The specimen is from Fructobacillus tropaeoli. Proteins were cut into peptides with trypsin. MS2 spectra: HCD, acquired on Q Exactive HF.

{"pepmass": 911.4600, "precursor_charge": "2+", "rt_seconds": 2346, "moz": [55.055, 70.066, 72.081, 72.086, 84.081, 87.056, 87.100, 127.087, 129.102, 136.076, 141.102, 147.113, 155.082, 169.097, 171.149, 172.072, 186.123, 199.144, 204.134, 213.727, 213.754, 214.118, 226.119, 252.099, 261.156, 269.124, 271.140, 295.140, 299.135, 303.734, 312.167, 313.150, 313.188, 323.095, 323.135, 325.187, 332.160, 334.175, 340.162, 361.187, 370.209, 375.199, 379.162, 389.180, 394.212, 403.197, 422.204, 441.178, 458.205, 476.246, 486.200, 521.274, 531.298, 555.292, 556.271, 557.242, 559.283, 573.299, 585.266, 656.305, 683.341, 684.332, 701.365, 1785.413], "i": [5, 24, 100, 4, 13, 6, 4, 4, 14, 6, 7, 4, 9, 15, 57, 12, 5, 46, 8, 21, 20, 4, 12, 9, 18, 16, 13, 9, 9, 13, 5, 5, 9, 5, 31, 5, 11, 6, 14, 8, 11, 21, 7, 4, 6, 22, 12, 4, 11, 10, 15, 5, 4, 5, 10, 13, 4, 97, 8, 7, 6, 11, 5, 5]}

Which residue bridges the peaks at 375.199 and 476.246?
The interval measures 101.047 and matches threonine (T), residue mass 101.048.

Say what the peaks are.
  72.081 V immonium
  573.299 y6
  171.149 a2
  199.144 b2
  70.066 P immonium
  403.197 internal PAYA
  375.199 y4
  261.156 y3
  269.124 internal NGP
  169.097 internal PA
  340.162 internal NGPA
  129.102 y1-H2O
  271.140 internal VNG
  84.081 K-NH3 immonium
  226.119 internal QP
  172.072 internal NG
  332.160 internal PAY
  370.209 b4
  684.332 b7-NH3
  556.271 y6-NH3
  476.246 y5
  155.082 internal GP
  295.140 internal PTN-H2O
  313.188 b3
  204.134 y2
  379.162 internal SYQ
  141.102 internal PA-CO
  87.056 N immonium
  136.076 Y immonium
  334.175 internal YAV
  313.150 internal PTN
  555.292 y6-H2O
  521.274 b6-NH3
  186.123 y2-H2O
  701.365 b7
  214.118 internal VN
  147.113 y1
  127.087 internal GP-CO
  389.180 internal YQP

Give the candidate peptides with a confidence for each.
VVNGPAYAVSYQPTNGGK, probability 99%

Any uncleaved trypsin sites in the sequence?
The peptide contains none.